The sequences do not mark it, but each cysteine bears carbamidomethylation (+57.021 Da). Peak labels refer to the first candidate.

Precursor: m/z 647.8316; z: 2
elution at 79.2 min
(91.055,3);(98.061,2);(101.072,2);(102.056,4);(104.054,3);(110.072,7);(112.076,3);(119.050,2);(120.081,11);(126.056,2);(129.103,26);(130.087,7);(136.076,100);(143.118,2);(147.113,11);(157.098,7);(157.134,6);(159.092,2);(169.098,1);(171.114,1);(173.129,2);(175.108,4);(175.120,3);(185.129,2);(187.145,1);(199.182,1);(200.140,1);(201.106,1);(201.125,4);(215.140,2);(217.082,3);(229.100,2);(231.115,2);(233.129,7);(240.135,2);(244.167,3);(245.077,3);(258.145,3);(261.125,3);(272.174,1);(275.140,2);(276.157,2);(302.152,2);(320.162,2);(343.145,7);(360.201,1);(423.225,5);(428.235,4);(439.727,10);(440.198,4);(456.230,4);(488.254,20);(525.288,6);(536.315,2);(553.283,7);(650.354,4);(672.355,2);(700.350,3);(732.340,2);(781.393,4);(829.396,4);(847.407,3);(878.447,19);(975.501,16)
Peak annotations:
Imm-E	102.056
Imm-M	104.054
Imm-F	120.081
a2	129.103
y1-17	130.087
Imm-Y	136.076
y1	147.113
b2	157.098
int(PM-28)	201.106
int(PM)	229.100
int(YP-28)	233.129
y2-18	258.145
int(YP)	261.125
y2	276.157
b3-18	302.152
b3	320.162
int(PMN)	343.145
y3	423.225
y7^2	439.727
int(PPMN)	440.198
int(PMNI)	456.230
y8^2	488.254
y4	536.315
int(PPMNI)	553.283
y5	650.354
int(PPMNIF)	700.350
int(PMNIFE)	732.340
y6	781.393
y7	878.447
y8	975.501
Best hit: GVYPPMNIFEK
Probability: 0.99
Modified residues: none
Molecular formula: C61H91N13O16S
Matched intensity: 77%
Cleavages seen: 9 of 10
Observed mass: 1293.649 Da

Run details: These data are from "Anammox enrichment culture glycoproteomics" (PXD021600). The study covers Candidatus Kuenenia stuttgartensis and Candidatus Brocadia sapporoensis. Conditions of this sample: material: enrichment culture biomass. For digestion, trypsin was used. Spectra were recorded on Q Exactive using HCD fragmentation.